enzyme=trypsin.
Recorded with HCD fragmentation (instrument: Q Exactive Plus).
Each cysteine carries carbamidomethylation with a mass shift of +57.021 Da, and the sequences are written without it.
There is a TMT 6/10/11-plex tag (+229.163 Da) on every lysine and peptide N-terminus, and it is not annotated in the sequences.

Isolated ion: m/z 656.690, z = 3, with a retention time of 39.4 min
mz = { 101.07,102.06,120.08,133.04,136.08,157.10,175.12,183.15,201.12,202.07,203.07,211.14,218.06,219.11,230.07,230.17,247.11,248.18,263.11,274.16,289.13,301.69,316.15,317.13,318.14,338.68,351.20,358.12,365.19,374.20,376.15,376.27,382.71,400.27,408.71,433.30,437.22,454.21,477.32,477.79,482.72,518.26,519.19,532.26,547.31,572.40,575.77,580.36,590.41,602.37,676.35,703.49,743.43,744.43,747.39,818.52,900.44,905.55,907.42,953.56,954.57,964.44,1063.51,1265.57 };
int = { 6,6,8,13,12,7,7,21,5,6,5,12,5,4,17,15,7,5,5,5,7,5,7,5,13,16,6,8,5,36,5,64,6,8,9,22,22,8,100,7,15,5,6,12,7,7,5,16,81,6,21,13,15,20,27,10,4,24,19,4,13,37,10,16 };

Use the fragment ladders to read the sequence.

The neutral mass calculated from the precursor m/z 656.690 and charge 3+ is 1967.048 Da.

y series | from C-terminus | start H2O + H+ (19.018):
y1 376.27: +357.25 = K(+229.16)
y2 477.32: +101.05 = T
y3 590.41: +113.09 = L/I
y4 703.49: +113.08 = L/I
y5 818.52: +115.03 = D
y6 905.55: +87.03 = S
Final y -> MH+: 1062.51 = a stretch of undetermined residues

b series from the N-terminal end, starting value H+ (1.007):
b2 400.27: +399.26 = a gap that fits A + V, or G + L/I, after taking off the terminal +229.16 (order open)
b3 547.31: +147.04 = M(+15.99)
b4 676.35: +129.04 = E
b5 747.39: +71.04 = A
b6 907.42: +160.03 = C(+57.02)
b7 964.44: +57.02 = G
b8 1063.51: +99.07 = V
b10 1265.57: +202.06 = a gap that fits A + M, or D + S (order open)

The steps fix <gap 399.26>M(ox)EACGVSDLLTK, where a mass stands for residues that they leave open. L stands for leucine or isoleucine, which have the same mass.

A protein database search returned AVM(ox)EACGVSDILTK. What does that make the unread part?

- (tmt)-AV: calculated 399.268, observed 399.26
The peptide's calculated mass is 1967.047 Da.

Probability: 0.99
Peak assignments: y1 at 376.27; y2 at 477.32; y3 at 590.41; y4 at 703.49; y5 at 818.52; y6 at 905.55; b2 at 400.27; b3 at 547.31; b4 at 676.35; b5 at 747.39; b6 at 907.42; b7 at 964.44; b8 at 1063.51; b10 at 1265.57; y3-H2O at 572.40; b7-CH4SO at 900.44; GV internal at 157.10; SD internal at 203.07; CG internal at 218.06; SDI internal at 316.15; CGV internal at 317.13; imm E at 102.06; imm C(cam) at 133.04; whole tag at 230.17